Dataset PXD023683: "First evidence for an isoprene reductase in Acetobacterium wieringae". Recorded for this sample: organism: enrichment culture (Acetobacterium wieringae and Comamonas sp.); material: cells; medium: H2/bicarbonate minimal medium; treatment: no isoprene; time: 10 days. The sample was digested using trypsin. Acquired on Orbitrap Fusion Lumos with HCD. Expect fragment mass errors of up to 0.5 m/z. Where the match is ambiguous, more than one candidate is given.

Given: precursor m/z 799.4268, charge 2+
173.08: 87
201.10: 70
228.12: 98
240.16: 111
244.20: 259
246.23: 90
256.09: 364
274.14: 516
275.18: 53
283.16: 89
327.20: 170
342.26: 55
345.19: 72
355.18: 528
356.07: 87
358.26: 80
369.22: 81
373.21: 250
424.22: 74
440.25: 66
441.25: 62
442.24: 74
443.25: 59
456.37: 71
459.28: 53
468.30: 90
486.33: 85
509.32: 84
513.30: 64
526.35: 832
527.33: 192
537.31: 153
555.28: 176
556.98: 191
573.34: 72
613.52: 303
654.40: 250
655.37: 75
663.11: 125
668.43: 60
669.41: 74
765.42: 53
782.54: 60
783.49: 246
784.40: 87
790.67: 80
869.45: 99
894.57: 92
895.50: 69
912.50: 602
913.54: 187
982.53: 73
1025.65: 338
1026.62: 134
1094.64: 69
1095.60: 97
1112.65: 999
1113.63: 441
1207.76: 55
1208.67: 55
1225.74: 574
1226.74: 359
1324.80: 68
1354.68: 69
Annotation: b(2) 173.08 | y(2) 244.20 | a(3) 246.23 | b(3)-18 256.09 | b(3) 274.14 | a(4) 345.19 | b(4)-18 355.18 | b(4)-18 13C 356.07 | y(3) 358.26 | b(4) 373.21 | b(5)-18 468.30 | b(5) 486.33 | y(5)-17 509.32 | y(9)(2+) 513.30 | y(5) 526.35 | y(5) 13C 527.33 | b(6)-18 555.28 | y(10)(2+) 556.98 | b(6) 573.34 | y(11)(2+) 613.52 | y(6) 654.40 | y(6) 13C 655.37 | y(12)(2+) 663.11 | b(7)-18 668.43 | y(7)-18 765.42 | y(7) 783.49 | y(7) 13C 784.40 | precursor-18(2+) 790.67 | y(8)-18 894.57 | y(8) 912.50 | y(8) 13C 913.54 | y(9) 1025.65 | y(9) 13C 1026.62 | y(10)-18 1094.64 | y(10)-17 1095.60 | y(10) 1112.65 | y(10) 13C 1113.63 | y(11)-18 1207.76 | y(11) 1225.74 | y(11) 13C 1226.74 | y(12) 1324.80 | b(13) 1354.68
Possible peptides: {"DGTVLSIEEKPANPK": "confident"}
Molecular formula: C69H116N18O25; Share of listed intensity explained: 84%